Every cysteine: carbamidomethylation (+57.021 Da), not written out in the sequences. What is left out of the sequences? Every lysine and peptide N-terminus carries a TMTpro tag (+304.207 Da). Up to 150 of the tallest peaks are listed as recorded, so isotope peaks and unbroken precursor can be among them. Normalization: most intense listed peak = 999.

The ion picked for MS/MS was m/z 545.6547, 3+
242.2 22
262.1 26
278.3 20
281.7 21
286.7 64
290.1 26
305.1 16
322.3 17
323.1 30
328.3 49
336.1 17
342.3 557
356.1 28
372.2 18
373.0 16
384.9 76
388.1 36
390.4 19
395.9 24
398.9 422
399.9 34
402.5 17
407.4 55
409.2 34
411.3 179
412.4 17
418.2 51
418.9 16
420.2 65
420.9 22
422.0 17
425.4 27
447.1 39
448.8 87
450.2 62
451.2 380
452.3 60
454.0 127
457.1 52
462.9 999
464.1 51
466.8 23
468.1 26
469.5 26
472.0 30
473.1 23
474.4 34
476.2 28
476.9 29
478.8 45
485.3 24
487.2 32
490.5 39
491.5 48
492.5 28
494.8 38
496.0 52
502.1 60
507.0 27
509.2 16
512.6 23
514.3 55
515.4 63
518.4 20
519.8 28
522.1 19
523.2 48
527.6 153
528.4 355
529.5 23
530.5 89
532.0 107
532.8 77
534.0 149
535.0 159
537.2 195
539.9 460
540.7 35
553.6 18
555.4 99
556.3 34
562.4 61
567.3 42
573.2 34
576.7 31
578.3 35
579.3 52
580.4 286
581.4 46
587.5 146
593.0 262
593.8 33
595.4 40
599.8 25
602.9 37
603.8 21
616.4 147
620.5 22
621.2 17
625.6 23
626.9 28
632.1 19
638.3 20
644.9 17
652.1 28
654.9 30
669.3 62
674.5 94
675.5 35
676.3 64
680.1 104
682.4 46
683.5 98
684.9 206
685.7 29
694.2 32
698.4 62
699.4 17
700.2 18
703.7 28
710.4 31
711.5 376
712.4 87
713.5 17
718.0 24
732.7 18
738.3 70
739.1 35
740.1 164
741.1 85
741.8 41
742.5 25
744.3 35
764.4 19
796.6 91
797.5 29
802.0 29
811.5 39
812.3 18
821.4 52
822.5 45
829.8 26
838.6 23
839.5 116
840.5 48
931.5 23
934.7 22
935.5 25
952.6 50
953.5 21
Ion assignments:
- 451.2: y1
- 580.4: y2
- 711.5: y3
- 839.5: y4
- 952.6: y5
- 555.4: b2
- 683.5: b3
- 342.3: b3 2+
- 796.6: b4
- 398.9: b4 2+
- 462.9: b5 2+
- 528.4: b6 2+
- 593.0: b7 2+
- 411.3: y4-H2O 2+
- 532.0: y6-H2O 2+
- 454.0: b5-H2O 2+
- 539.9: prec-H2O 3+
- 452.3: y1 M+1
- 556.3: b2 M+1
- 581.4: y2 M+1
- 712.4: y3 M+1
- 797.5: b4 M+1
- 840.5: y4 M+1
- 953.5: y5 M+1
Best match: LHQLQMEK (confidence 0.99)
PTMs: only the fixed ones
Monoisotopic mass: 1633.9471 Da
Matched intensity: 49%
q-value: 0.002
Protein: Nesprin-2 (SYNE2, Q8WXH0)
Organism: Homo sapiens
Neutral mass: 1633.942 Da

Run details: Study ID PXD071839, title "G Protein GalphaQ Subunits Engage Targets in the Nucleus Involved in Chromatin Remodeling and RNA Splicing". Sample species: Homo sapiens. Recorded for this sample: strain: HEK293A; material: cells; extract: streptavidin pulldown of biotinylated proteins; multiplexed conditions: Galphaq(Q209L)-TurboID, Galphaq(wild type)-TurboID, TurboID-CaaX control. The peptides result from digestion with trypsin. Acquisition details: instrument Orbitrap Fusion, fragmentation CID. Fragment m/z values are accurate only to about 0.5.